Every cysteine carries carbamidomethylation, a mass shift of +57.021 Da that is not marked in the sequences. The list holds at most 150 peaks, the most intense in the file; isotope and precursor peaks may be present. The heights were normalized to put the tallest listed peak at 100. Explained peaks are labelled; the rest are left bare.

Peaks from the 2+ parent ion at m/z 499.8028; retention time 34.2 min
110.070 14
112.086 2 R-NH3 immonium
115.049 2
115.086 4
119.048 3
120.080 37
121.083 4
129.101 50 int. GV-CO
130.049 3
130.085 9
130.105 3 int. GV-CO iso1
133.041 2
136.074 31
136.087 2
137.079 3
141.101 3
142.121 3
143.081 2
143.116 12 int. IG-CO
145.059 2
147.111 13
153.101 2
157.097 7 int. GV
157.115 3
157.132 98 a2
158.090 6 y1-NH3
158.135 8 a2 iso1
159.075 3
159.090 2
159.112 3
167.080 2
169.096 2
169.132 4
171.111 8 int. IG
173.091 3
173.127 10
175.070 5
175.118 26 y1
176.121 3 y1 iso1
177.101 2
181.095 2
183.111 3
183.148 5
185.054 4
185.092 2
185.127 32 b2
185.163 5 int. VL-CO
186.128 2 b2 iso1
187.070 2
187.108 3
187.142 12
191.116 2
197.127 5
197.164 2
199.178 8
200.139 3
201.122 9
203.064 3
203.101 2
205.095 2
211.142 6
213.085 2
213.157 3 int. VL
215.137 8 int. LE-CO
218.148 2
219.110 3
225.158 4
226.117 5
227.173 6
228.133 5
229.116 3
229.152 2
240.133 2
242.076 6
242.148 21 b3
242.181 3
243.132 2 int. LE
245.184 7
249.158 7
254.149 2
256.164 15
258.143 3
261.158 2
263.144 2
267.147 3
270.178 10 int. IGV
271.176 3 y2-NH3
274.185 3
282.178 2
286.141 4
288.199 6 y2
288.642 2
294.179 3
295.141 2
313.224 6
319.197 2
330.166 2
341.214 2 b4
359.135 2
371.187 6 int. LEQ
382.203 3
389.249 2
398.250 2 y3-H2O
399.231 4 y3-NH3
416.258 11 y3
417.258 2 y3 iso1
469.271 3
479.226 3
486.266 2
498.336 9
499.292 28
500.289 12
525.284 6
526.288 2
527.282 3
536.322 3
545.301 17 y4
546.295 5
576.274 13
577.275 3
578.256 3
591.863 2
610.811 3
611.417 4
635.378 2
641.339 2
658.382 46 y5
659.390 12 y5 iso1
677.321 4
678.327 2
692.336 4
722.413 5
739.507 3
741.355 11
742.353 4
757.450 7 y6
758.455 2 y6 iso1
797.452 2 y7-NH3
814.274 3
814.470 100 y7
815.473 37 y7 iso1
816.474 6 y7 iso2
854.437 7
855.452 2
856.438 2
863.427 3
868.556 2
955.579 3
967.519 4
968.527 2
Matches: {"AIGVLEQLR": "near certain, 99%"}
Modifications: none
Chemical formula: C44H79N13O13
Theoretical neutral mass: 997.5920 Da
Mass error: -1.0 ppm
Bond coverage: 7 of 8
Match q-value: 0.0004
Likely co-fragmented peptide: KIFFVSVTPCTAK (3+, m/z 499.94): y1 147.111, y2 218.148, y3 319.197, b3 389.249, y4 479.226, b4 536.322, y5 576.274, y6 677.321, b6 722.413, y8 863.427

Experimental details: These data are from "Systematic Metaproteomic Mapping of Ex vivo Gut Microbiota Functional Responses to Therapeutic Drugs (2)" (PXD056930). The sample: organism: human gut metagenome; material: feces (ex vivo cultured gut microbiota). The proteins had been digested by trypsin. Recorded with HCD fragmentation (instrument: Orbitrap Exploris 480).